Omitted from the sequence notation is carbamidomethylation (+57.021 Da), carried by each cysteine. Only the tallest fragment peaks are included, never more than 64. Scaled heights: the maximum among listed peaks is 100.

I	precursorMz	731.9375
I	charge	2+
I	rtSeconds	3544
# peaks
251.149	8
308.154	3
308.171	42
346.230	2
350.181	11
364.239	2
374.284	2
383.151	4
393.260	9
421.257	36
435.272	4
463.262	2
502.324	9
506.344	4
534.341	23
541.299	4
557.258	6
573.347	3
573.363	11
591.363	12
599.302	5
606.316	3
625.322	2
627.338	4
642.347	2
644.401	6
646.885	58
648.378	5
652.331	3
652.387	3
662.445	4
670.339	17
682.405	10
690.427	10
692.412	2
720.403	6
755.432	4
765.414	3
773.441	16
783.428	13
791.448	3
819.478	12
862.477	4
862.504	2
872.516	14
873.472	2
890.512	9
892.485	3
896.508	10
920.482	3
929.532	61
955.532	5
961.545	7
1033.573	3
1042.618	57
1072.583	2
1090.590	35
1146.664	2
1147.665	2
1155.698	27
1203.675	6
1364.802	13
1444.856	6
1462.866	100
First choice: VAHLLGIEAADLIK, confident, 99%
Formula: C67H115N17O19 | Calculated mass: 1461.8555 Da | Bond coverage: 8 of 13 | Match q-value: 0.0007 | Neutral mass: 1461.860 Da | Residues whose order the peaks leave open: I7-D11, I13-K14
Annotated peaks:
251.149,internal-HL
308.171,b3+
393.260,a4+
421.257,b4+
435.272,internal-AHLL
506.344,a5+
534.341,b5+
573.347,b6-H2O+
591.363,b6+
646.885,y12++
682.405,y13++
872.516,y8+
929.532,y9+
1042.618,y10+
1072.583,b11-H2O+
1090.590,b11+
1155.698,y11+
1203.675,b12+
1462.866,parent+

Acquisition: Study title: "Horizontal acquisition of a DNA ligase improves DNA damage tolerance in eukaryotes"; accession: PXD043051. The sample originates from Adineta vaga. The sample: material: whole animal soluble protein extract. Proteins were subjected to digestion with trypsin. The data come from timsTOF Pro.